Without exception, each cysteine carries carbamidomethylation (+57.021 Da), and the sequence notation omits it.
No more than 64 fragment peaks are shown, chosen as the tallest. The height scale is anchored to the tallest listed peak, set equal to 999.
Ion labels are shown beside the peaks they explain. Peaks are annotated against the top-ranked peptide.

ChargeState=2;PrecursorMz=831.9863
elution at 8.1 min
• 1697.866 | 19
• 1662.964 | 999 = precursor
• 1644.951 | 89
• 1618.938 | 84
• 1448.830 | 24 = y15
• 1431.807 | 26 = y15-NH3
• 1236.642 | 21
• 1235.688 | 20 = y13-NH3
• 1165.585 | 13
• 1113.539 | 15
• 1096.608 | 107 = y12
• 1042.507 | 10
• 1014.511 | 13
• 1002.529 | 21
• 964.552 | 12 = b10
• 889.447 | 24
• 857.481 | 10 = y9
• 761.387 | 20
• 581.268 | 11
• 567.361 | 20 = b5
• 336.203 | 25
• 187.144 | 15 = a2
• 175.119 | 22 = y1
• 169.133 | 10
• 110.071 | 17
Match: LTPVRPAAASPIVSGAR - probable, 90%
Calculated monoisotopic mass: 1661.9577 Da; Error: +0.2 ppm; Bond coverage: 5 of 16; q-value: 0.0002; Neutral mass: 1661.958 Da

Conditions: The study provides deep-scale proteomes of cell lines used in SARS-CoV-2 research (Calu-3, Caco-2, ACE2-transfected A549 and Vero E6) and follows proteome changes in Vero E6 cells on viral infection. It also builds spectral libraries for DIA and PRM assays of SARS-CoV-2 proteins. Proteins were cut into peptides with trypsin. What were the spectra measured on? Orbitrap Fusion Lumos.